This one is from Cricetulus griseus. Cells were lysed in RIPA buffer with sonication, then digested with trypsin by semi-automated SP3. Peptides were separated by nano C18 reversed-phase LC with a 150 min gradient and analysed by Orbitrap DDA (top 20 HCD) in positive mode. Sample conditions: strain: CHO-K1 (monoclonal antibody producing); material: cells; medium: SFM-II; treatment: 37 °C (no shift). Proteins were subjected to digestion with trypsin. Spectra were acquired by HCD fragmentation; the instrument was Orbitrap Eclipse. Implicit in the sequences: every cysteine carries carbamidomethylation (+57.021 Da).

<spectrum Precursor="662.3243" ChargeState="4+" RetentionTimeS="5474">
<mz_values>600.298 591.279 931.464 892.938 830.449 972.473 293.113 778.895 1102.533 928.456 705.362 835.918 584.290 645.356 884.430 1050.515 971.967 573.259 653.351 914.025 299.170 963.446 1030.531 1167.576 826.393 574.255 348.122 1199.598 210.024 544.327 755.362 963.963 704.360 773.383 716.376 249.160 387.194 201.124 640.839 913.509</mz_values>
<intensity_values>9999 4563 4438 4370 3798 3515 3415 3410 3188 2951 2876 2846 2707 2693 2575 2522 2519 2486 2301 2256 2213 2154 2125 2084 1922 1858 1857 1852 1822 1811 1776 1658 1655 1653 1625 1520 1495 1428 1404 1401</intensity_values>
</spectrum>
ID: QGLYELSANNFELHVSQGDHFIK, 99%
Modified residues: none; Elemental formula: C119H176N32O37; Monoisotopic mass: 2645.2874 Da; Cleavages seen: 14 of 22; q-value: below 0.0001; Residues whose order the peaks leave open: Q1-L3, Y4-E5, S16-Q17, G18-D19, H20-K23
Identified fragments: [(544.327, "y4"), (716.376, "y6"), (931.464, "y8"), (1030.531, "y9"), (1167.576, "y10"), (584.290, "y10²⁺"), (640.839, "y11²⁺"), (705.362, "y12²⁺"), (778.895, "y13²⁺"), (835.918, "y14²⁺"), (892.938, "y15²⁺"), (928.456, "y16²⁺"), (971.967, "y17²⁺"), (299.170, "b3"), (591.279, "b5"), (704.360, "b6"), (884.430, "y15-NH3²⁺"), (963.446, "y17-NH3²⁺"), (573.259, "b5-H2O"), (574.255, "b5-NH3"), (773.383, "b7-H2O"), (201.124, "LS internal"), (293.113, "YE internal"), (972.473, "y17²⁺+i")]